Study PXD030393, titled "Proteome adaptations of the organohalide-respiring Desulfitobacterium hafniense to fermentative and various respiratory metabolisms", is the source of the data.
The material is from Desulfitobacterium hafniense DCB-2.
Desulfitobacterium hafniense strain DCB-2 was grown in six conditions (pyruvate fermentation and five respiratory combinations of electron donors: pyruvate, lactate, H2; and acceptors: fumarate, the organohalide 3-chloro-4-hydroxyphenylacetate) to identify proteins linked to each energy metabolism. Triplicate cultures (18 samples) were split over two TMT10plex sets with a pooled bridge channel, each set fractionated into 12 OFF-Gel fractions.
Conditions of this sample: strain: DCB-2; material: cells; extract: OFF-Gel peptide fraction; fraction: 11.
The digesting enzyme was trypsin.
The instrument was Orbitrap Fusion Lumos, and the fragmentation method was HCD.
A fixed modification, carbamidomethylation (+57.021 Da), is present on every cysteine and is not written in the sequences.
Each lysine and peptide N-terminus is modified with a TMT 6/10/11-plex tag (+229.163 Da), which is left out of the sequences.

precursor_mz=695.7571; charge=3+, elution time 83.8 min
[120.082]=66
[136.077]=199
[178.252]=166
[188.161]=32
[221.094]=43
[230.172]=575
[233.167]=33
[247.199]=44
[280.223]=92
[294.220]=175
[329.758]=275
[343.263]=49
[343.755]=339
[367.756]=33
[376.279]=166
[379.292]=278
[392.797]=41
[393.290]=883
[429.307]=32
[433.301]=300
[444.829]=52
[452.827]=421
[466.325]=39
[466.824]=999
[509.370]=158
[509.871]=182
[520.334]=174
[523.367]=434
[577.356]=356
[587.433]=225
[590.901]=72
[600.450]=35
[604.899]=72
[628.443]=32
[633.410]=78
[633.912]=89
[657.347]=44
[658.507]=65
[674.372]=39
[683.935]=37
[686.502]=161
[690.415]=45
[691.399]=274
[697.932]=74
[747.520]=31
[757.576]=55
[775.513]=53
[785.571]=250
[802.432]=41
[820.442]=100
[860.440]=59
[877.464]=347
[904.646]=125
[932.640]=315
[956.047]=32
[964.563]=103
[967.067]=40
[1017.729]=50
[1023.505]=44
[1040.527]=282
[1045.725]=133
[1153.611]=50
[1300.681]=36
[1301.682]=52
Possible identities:
  KVVFIYGENGSGK: very high, 99%
Modified residues: only the fixed ones; Chemical formula: C88[13C]12H160N19[15N]3O25; Monoisotopic mass: 2084.2239 Da; Backbone bonds with an ion: 12 of 12; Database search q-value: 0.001; Source protein: ATPase AAA-type core domain-containing protein (Dhaf_4680, B8FXS6); Neutral mass: 2084.249 Da
Labelled peaks: 120.082 [immonium F]; 136.077 [immonium Y]; 221.094 [int. YG]; 230.172 [intact tag]; 294.220 [b1++]; 343.755 [b2++]; 376.279 [y1+]; 393.290 [b3++]; 433.301 [y2+]; 466.824 [b4++]; 520.334 [y3+]; 523.367 [b5++]; 577.356 [y4+]; 587.433 [b1+]; 604.899 [b6++]; 633.410 [b7++]; 633.912 [b7++ iso1]; 658.507 [a2+]; 674.372 [y5-NH3+]; 686.502 [b2+]; 691.399 [y5+]; 697.932 [b8++]; 757.576 [a3+]; 785.571 [b3+]; 802.432 [y6-H2O+]; 820.442 [y6+]; 860.440 [y7-NH3+]; 877.464 [y7+]; 904.646 [a4+]; 932.640 [b4+]; 1017.729 [a5+]; 1023.505 [y8-NH3+]; 1040.527 [y8+]; 1045.725 [b5+]; 1153.611 [y9+]; 1300.681 [y10+]; 1301.682 [y10+ iso1]